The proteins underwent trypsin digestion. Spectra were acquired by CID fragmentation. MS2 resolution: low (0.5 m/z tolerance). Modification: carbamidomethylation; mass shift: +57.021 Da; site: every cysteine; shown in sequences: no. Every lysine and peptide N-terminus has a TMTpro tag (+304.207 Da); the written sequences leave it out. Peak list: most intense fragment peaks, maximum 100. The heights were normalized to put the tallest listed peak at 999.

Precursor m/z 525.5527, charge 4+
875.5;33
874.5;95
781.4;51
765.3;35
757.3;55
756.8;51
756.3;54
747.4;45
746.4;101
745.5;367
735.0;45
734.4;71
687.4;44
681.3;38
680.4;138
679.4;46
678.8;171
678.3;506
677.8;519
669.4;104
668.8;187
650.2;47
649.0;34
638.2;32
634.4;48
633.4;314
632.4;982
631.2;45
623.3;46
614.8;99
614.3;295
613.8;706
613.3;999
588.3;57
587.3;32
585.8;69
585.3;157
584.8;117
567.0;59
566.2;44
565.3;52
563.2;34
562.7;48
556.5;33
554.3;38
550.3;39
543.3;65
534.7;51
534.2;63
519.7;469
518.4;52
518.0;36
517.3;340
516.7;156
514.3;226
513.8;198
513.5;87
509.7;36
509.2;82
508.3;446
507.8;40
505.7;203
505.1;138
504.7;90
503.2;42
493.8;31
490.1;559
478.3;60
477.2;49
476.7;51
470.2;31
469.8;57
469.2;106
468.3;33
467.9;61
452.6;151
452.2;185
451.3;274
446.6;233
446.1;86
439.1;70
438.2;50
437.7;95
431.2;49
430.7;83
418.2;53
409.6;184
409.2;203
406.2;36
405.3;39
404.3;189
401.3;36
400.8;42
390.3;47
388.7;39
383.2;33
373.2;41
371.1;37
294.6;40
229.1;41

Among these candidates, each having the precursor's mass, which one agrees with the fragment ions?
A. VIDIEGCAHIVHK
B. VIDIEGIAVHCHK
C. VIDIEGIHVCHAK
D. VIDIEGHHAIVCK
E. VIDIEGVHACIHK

Option A: VIDIEGCAHIVHK. b and y ions with a match: 24 for A, 19 for B, 16 for C, 18 for D and 20 for E.

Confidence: 0.99
Matched peaks: 451.3 -> y1; 588.3 -> y2; 687.4 -> y3; 469.2 -> y5++; 505.1 -> y6++; 585.3 -> y7++; 613.3 -> y8++; 677.8 -> y9++; 490.1 -> y10+++; 404.3 -> b1; 517.3 -> b2; 632.4 -> b3; 745.5 -> b4; 874.5 -> b5; 405.3 -> b1 isotope; 633.4 -> b3 isotope; 746.4 -> b4 isotope; 875.5 -> b5 isotope